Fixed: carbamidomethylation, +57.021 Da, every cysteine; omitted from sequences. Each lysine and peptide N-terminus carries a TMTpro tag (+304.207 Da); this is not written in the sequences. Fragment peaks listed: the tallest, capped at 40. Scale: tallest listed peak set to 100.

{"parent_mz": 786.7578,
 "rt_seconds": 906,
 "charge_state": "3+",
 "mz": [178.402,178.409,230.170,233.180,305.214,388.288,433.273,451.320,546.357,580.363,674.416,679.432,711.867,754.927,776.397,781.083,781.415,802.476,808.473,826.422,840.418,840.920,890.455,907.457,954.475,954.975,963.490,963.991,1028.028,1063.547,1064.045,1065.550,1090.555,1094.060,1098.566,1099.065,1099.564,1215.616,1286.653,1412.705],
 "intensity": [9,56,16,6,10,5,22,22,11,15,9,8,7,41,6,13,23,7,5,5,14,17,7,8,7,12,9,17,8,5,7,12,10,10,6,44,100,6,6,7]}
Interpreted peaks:
305.214 intact tag
433.273 b1
451.320 y1
546.357 b2
580.363 y2
674.416 b3
679.432 y3
781.083 precursor-NH3 3+
781.415 precursor-NH3 3+ M+1
802.476 b4
808.473 y4
954.975 y15-NH3 2+
963.490 y15 2+
963.991 y15 2+ M+1
1215.616 y8
1286.653 y9
Peptide matches:
1) QLQQAQAAGAEQEVEK, carrying a sodium ion in place of a proton (+21.982 Da) at an undetermined site	highly likely
Source protein: Flap endonuclease 1 (FEN1, P39748) | Protein positions: 110-125 | Species: Homo sapiens

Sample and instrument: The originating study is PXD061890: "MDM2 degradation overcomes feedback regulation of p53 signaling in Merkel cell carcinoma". This sample is of Homo sapiens origin. Proteins were proteolysed with trypsin. Fragmentation was carried out by HCD, with Orbitrap Fusion Lumos as the instrument.